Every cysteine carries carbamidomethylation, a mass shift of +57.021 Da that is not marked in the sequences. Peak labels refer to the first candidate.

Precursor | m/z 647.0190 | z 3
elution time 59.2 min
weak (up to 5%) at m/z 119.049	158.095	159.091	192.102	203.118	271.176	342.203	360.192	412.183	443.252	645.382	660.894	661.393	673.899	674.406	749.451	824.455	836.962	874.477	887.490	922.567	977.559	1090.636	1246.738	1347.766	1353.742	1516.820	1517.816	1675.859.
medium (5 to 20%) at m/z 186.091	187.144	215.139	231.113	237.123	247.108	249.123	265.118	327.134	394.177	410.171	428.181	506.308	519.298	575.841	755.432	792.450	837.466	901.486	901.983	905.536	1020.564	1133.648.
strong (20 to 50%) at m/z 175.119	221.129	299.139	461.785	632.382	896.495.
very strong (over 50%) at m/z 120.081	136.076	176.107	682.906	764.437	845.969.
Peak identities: 120.081 is imm(F); 136.076 is imm(Y); 158.095 is y(1)-17; 175.119 is y(1); 187.144 is int. TI-28; 215.139 is int. TI; 221.129 is a(2); 231.113 is b(2)-18; 237.123 is int. TY-28; 247.108 is int. TY-18; 249.123 is b(2); 265.118 is int. TY; 271.176 is y(2)-17; 299.139 is int. YY-28; 327.134 is int. YY; 342.203 is int. ILD; 394.177 is b(3)-18; 410.171 is int. TYY-18; 412.183 is b(3); 428.181 is int. TYY; 443.252 is int. TILD; 461.785 is y(7)(2+); 506.308 is y(4); 519.298 is y(8)(2+); 575.841 is y(9)(2+); 632.382 is y(10)(2+); 645.382 is y(5)-17; 673.899 is y(11)-18(2+); 674.406 is y(11)-18(2+)+i; 682.906 is y(11)(2+); 755.432 is y(12)-18(2+); 764.437 is y(12)(2+); 792.450 is y(6)-17; 836.962 is y(13)-18(2+); 837.466 is y(13)-18(2+)+i; 845.969 is y(13)(2+); 887.490 is y(14)-18(2+); 896.495 is y(14)(2+); 905.536 is y(7)-17; 922.567 is y(7); 1020.564 is y(8)-17; 1133.648 is y(9)-17; 1246.738 is y(10)-17
Peptide: FTYYTILDIFRFALR
Est. probability: 99%
Monoisotopic mass: 1938.0404 Da
Bond coverage: 10 of 14
Protein match: FAS-associated factor 2 (FAF2, Q96CS3)
Position in protein: 105-119
Neutral mass: 1938.035 Da

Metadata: The sample is from Homo sapiens. Peptides were generated by digestion with trypsin. Dissociation method: HCD.